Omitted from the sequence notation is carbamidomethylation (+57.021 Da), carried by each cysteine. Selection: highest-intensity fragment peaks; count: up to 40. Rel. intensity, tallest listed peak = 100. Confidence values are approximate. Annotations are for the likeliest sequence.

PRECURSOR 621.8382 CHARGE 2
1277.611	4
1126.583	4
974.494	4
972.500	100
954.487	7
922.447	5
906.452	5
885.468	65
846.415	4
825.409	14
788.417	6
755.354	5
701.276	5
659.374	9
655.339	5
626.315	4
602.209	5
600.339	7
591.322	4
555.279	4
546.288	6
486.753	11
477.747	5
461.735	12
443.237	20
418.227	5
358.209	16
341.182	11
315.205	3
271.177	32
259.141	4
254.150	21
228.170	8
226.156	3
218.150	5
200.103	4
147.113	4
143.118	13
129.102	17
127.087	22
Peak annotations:
| m/z | ion |
|---|---|
| 147.11 | y1 +K |
| 218.15 | y2 +A |
| 418.23 | y4 +AE |
| 546.29 | y5 +Q |
| 659.37 | y6 +L |
| 788.42 | y7 +E |
| 885.47 | y8 +P |
| 443.24 | y8^2 |
| 972.50 | y9 +S |
| 486.75 | y9^2 |
| 271.18 | b2 +VK(carb) |
| 358.21 | b3 +S |
| 129.10 | y1-H2O |
| 954.49 | y9-H2O |
| 477.75 | y9-H2O^2 |
| 1126.58 | y10-NH3 |
| 254.15 | b2-NH3 |
| 341.18 | b3-NH3 |
| 200.10 | QA internal |
| 259.14 | K(carb)S internal |
Possible sequences: {"VK(carb)SPELQAEAK": "90%"}
Mods: carbamylation on K2
Molecular formula: C53H91N15O19
Matched intensity: 72%
Bond coverage: 8 of 10
Source protein: Apolipoprotein A-II (APOA2, P02652)
Residues: 52-62
Protein's organism: Homo sapiens

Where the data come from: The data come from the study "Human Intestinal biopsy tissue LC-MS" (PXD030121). Organism(s): Homo sapiens. Experimental condition: material: colon biopsy tissue; clinical group: severe ulcerative colitis; treatment: none (no infliximab history). Digest: trypsin. Run on Orbitrap Exploris 480, fragmented with HCD.